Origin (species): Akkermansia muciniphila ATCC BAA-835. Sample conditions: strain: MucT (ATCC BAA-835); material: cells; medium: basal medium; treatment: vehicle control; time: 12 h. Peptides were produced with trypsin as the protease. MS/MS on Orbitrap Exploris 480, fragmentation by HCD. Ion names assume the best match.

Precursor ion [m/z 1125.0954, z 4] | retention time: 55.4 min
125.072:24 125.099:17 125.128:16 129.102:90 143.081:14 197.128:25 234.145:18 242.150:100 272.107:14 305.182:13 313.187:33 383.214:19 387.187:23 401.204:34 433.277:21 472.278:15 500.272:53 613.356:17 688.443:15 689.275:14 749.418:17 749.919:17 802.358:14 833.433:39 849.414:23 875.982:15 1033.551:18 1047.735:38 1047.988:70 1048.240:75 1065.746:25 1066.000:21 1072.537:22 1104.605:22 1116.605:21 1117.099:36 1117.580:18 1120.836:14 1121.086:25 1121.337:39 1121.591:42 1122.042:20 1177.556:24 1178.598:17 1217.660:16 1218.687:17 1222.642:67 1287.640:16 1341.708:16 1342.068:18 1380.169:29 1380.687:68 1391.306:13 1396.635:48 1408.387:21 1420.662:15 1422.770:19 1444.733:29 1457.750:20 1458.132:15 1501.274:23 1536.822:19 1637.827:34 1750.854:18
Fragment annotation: 383.21 y3, 749.42 b13^2+, 749.92 b13^2+ M+1, 833.43 b7, 1120.84 precursor-NH3^4+, 1121.09 precursor-NH3^4+ M+1, 1121.34 precursor-NH3^4+ M+2, 1121.59 precursor-NH3^4+ M+3, 1380.17 y25^2+
Best candidate: KFSIDELPQLINVLKGEMSLVGPRPLPVYETEAFTSDAHR [60%]; other [40%]
Neutral mass: 4496.352 Da
Probably co-isolated: ITDAVITNGFLAMVDAAIKTGK, 2+, precursor 1125.12. Ions: 305.18 y3, 401.20 b4, 433.28 y4, 500.27 b5, 613.36 b6, 1104.61 y11